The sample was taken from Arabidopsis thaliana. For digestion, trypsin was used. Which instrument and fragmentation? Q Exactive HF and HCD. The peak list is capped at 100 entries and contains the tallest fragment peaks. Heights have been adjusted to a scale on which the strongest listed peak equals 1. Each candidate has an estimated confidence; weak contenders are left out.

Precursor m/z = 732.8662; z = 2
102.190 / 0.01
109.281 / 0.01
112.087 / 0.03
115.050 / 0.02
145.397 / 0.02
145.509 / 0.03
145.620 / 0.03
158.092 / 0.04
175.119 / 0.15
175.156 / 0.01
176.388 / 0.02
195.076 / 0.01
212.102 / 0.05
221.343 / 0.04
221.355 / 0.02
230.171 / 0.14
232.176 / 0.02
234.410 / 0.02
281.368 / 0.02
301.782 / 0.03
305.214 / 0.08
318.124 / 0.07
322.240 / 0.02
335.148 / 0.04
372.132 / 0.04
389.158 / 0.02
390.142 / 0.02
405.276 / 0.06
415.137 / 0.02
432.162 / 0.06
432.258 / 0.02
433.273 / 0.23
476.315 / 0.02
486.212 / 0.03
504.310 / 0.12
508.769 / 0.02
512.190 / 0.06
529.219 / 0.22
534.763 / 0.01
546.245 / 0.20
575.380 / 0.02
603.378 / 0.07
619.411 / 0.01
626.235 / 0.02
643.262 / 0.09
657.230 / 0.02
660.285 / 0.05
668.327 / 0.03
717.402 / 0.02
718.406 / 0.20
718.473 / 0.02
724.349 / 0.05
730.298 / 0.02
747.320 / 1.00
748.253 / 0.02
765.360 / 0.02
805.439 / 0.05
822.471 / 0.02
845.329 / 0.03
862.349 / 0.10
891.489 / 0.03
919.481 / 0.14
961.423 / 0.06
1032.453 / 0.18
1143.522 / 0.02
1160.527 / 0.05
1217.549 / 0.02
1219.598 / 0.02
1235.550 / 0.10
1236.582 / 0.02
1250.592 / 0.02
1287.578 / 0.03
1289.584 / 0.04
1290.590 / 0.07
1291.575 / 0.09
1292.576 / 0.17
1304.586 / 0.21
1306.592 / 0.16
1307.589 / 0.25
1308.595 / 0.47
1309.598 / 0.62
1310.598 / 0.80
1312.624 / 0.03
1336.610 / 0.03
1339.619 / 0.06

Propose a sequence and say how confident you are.
(+304.21)-QAVDSNPNC(+57.02)R
Reliability: 99%

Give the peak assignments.
112.087 = immonium R-NH3, 158.092 = y1-NH3, 175.119 = y1, 212.102 = int(NP), 305.214 = tag ion, 318.124 = y2-NH3, 335.148 = y2, 372.132 = int(PNC(+57.02)), 405.276 = a1, 432.162 = y3-NH3, 433.273 = b1, 476.315 = a2, 504.310 = b2, 529.219 = y4-NH3, 546.245 = y4, 575.380 = a3, 603.378 = b3, 643.262 = y5-NH3, 660.285 = y5, 718.406 = b4, 724.349 = parent-NH3(2+), 730.298 = y6-NH3, 747.320 = y6, 805.439 = b5, 862.349 = y7, 891.489 = a6, 919.481 = b6, 961.423 = y8, 1032.453 = y9